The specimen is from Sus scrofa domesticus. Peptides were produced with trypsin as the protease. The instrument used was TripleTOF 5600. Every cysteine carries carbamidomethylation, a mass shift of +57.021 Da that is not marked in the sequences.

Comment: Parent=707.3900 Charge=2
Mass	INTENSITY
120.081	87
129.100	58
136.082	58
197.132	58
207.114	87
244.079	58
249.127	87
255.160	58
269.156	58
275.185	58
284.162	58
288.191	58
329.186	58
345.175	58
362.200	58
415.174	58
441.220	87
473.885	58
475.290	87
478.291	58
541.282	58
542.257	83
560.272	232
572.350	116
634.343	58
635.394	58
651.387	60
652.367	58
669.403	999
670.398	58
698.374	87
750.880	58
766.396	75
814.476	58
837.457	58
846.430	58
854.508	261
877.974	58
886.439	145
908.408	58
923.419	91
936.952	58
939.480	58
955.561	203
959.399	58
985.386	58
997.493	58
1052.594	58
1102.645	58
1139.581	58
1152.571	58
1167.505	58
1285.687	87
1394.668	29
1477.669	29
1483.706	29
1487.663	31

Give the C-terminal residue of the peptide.
It is lysine (K).

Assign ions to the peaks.
- 120.081: imm F
- 197.132: a2
- 207.114: b2-H2O
- 249.127: internal-FT
- 284.162: a3
- 329.186: internal-LSQ
- 345.175: y3-NH3
- 362.200: y3
- 441.220: b4-H2O
- 475.290: y4
- 478.291: y9++
- 542.257: b5-H2O
- 560.272: b5
- 572.350: y5
- 634.343: b12++
- 651.387: y6-H2O
- 652.367: y6-NH3
- 669.403: y6
- 698.374: p-H2O++
- 854.508: y8
- 939.480: b9
- 955.561: y9
- 1052.594: b10
- 1102.645: y10

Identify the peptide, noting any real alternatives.
[Gln->pyro-Glu]-QLSFTGKPPLSQK (confident, 99%)

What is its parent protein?
Actin-like protein 7B (A0A4X1SP70), residues 4 to 16; it is shared, with other genes numbering 1.

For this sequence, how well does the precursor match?
Expected m/z 707.3905; deviation -0.6 ppm.

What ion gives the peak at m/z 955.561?
The signal at m/z 955.561 is annotated y9: the last 9 residues (TGKPPLSQK), charge 1+.

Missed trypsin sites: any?
It has none.